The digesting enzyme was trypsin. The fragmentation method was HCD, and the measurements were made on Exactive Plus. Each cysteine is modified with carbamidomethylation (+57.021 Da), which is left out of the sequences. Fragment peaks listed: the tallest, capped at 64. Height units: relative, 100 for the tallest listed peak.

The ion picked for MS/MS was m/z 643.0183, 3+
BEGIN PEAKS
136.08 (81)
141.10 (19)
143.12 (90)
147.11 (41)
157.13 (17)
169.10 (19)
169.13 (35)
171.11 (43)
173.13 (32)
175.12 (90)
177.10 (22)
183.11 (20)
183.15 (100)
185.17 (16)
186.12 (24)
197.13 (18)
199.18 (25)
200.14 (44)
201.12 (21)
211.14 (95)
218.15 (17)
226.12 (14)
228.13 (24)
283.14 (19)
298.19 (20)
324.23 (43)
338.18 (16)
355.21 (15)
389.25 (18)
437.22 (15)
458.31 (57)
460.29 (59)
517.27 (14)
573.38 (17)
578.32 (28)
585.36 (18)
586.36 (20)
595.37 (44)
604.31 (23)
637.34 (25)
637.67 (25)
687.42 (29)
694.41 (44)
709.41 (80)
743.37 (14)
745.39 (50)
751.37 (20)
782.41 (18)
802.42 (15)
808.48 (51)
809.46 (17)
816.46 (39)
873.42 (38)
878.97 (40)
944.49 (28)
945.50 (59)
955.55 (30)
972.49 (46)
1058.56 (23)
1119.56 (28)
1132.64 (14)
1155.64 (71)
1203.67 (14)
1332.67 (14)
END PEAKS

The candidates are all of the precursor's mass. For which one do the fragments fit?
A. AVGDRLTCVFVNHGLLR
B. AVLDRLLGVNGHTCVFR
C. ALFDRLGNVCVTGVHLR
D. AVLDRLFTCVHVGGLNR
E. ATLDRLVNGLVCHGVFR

A fits best. Matches (b and y ions) = 16 for A, 3 for B, 1 for C, 3 for D and 1 for E.

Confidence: 99%
Annotated peaks:
mz,ion
175.12,y1
458.31,y4
595.37,y5
298.19,y5 2+
709.41,y6
355.21,y6 2+
808.48,y7
955.55,y8
878.97,y15 2+
171.11,b2
228.13,b3
873.42,b8
437.22,b8 2+
972.49,b9
1119.56,b10
1332.67,b12
143.12,a2
200.14,a3
944.49,a9
637.34,precursor-NH3 3+